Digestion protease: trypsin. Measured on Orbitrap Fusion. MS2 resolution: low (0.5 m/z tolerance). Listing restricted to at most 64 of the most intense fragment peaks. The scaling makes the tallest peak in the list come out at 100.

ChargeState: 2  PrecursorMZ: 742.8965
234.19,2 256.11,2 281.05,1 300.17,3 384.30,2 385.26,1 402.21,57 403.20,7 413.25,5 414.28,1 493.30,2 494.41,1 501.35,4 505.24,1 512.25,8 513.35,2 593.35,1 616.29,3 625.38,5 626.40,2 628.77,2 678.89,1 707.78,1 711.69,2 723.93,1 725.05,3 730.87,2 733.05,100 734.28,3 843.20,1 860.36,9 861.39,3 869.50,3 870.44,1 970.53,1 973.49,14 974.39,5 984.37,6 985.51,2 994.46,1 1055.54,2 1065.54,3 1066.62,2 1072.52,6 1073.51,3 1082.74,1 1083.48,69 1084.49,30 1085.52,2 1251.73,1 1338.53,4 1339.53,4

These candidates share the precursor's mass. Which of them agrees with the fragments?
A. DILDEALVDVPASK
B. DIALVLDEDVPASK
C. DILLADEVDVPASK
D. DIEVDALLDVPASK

DIALVLDEDVPASK (B). Series b and y, matched ions: 11 for A, 18 for B, 10 for C and 10 for D.

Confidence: very high
Assigned peaks: 234.19 = y(2), 300.17 = b(3), 402.21 = y(4), 403.20 = y(4) M+1, 413.25 = b(4), 414.28 = b(4) M+1, 501.35 = y(5), 512.25 = b(5), 513.35 = b(5) M+1, 616.29 = y(6), 625.38 = b(6), 626.40 = b(6) M+1, 628.77 = y(12)^2, 860.36 = y(8), 861.39 = y(8) M+1, 869.50 = b(8), 870.44 = b(8) M+1, 973.49 = y(9), 974.39 = y(9) M+1, 984.37 = b(9), 985.51 = b(9) M+1, 1065.54 = b(10)-H2O, 1066.62 = b(10)-H2O M+1, 1072.52 = y(10), 1073.51 = y(10) M+1, 1083.48 = b(10), 1084.49 = b(10) M+1, 1338.53 = b(13), 1339.53 = b(13) M+1